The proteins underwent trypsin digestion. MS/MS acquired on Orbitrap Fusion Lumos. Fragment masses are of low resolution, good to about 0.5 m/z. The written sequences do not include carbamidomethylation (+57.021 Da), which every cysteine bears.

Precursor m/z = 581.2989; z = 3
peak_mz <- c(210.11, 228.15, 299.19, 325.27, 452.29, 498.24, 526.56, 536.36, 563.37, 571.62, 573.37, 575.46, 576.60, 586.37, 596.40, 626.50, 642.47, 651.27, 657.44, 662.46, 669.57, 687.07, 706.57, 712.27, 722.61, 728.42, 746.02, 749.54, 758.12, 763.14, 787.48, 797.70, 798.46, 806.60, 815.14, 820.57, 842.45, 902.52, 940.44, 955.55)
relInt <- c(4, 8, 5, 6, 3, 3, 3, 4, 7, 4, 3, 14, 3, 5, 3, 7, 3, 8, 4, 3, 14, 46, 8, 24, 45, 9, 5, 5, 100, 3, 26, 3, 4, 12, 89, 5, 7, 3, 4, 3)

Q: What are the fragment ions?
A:
mz,ion
787.48,y7
902.52,y8 +D
651.27,y11 2+ +QRD
687.07,y12 2+ +A
722.61,y13 2+ +A
758.12,y14 2+ +A
815.14,y15 2+ +N
228.15,b2 +IN
299.19,b3 +A
955.55,b9
210.11,b2-H2O

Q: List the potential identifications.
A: INAAAQRDDPDSLLSR
Conf.: near certain

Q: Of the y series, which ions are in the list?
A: y7, y8, y11, y12, y13, y14 and y15.

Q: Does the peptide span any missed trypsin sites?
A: The peptide has 1, after R7.

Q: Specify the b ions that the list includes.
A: b2, b3 and b9.